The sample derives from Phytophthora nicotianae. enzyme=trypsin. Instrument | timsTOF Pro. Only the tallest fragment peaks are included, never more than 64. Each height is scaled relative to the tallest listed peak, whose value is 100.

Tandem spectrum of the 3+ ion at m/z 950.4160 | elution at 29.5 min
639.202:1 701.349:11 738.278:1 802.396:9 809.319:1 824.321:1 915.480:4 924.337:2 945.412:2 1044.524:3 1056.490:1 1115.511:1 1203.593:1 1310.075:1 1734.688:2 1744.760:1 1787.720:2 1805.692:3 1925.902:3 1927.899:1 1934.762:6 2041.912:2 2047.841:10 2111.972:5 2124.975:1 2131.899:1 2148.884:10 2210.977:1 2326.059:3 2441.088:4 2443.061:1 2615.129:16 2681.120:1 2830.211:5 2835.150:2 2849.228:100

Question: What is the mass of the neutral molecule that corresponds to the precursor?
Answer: Result 2848.226 Da; calc: (m/z − 1.00728) × 3.

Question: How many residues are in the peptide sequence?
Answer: Residue count: 25.

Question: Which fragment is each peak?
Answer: 701.349 (y6+) | 802.396 (y7+ +T) | 915.480 (y8+ +L) | 1044.524 (y9+ +E) | 1925.902 (y17+) | 2111.972 (y19+ +AD) | 1056.490 (y19++) | 2326.059 (y21+ +DV) | 2441.088 (y22+ +D) | 2615.129 (y23+ +C(pam)) | 639.202 (b5+) | 738.278 (b6+ +V) | 809.319 (b7+ +A) | 924.337 (b8+ +D) | 824.321 (b14++) | 1734.688 (b15+ +S) | 1805.692 (b16+ +A) | 1934.762 (b17+ +E) | 2047.841 (b18+ +L) | 2148.884 (b19+ +T) | 1787.720 (b16-H2O+) | 2849.228 (precursor+)

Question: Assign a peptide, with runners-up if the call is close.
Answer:
1) SFC(pam)DDVADPVHC(cam)TESAELTPDNLDK | high, 85%

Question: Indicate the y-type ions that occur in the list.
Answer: y6, y7, y8, y9, y17, y19, y21, y22 and y23.

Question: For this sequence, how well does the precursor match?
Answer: The m/z should be 950.4129 in theory, so the error is +3.3 ppm.